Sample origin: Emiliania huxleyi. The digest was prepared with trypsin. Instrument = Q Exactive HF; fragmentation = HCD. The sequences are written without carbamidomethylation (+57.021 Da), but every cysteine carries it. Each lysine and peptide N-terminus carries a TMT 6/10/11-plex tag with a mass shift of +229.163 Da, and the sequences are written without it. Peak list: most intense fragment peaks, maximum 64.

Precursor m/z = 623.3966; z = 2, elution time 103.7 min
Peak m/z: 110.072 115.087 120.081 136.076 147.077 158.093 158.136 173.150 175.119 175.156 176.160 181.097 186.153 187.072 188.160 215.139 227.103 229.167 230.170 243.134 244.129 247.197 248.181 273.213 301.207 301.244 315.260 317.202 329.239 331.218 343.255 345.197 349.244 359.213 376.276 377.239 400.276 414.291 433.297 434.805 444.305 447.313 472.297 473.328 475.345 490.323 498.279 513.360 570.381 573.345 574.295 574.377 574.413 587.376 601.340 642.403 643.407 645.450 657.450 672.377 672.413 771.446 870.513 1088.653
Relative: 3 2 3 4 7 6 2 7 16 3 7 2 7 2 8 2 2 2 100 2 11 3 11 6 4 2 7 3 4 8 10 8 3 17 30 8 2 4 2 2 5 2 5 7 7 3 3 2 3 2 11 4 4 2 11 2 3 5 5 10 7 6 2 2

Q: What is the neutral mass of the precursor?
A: It is 1244.779 Da, since (m/z − 1.00728) × 2 gives that value.

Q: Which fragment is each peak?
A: 230.170 (intact tag), 331.218 (a1), 359.213 (b1), 376.276 (y1), 444.305 (a2), 472.297 (b2), 475.345 (y2), 573.345 (a3), 574.413 (y3), 601.340 (b3), 645.450 (y4), 672.377 (b4), 771.446 (b5), 870.513 (b6)

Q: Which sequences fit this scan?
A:
1) ELEAVVK	0.99

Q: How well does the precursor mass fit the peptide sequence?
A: The mass error is +3.3 ppm, as the calculated m/z is 623.3946.

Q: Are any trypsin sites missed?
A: None were missed.

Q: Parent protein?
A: Uncharacterized protein (EMIHUDRAFT_443602, R1EXI3), residues 317 to 323.